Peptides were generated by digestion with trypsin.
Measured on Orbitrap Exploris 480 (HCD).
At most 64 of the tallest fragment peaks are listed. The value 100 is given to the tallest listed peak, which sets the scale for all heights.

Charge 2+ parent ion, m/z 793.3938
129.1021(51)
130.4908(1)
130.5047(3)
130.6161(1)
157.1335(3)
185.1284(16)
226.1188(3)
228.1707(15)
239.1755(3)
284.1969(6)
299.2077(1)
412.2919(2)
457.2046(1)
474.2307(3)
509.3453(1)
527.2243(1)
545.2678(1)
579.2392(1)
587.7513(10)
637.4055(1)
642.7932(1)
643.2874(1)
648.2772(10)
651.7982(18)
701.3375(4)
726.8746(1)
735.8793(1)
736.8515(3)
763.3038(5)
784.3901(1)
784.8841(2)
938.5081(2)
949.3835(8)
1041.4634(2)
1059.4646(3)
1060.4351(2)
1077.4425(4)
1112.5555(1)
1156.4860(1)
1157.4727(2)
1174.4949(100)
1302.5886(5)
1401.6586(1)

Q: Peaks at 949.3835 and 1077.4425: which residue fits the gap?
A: Here the gap is 128.0590, a match for glutamine (Q) with its residue mass of 128.0586.

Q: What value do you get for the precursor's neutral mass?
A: With 1.00728 as the proton mass, (m/z − 1.00728) × 2 = 1584.773 Da.

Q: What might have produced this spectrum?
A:
#1 LAVKPQWDCAPSRD (confidence 99%)

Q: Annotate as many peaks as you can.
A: 474.2307 y_4, 545.2678 y_5, 648.2772 y_6, 763.3038 y_7, 949.3835 y_8, 1077.4425 y_9, 1174.4949 y_10, 587.7513 y_10^2+, 1302.5886 y_11, 651.7982 y_11^2+, 1401.6586 y_12, 701.3375 y_12^2+, 736.8515 y_13^2+, 185.1284 b_2, 284.1969 b_3, 412.2919 b_4, 509.3453 b_5, 637.4055 b_6, 938.5081 b_8, 1112.5555 b_10, 726.8746 b_13^2+, 457.2046 y_4-17, 1156.4860 y_10-18, 1157.4727 y_10-17, 579.2392 y_10-17^2+, 642.7932 y_11-18^2+, 643.2874 y_11-17^2+, 157.1335 a_2, 784.3901 precursor-18^2+, 784.8841 precursor-17^2+, 226.1188 PQ internal, 228.1707 VK internal, 299.2077 AVK internal, 527.2243 PQWD internal

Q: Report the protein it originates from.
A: Sulfatase (Amuc_1033, B2UQX4), residues 568 to 581.

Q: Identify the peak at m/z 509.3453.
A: m/z 509.3453: b_5, the first 5 residues (LAVKP), charge 1+.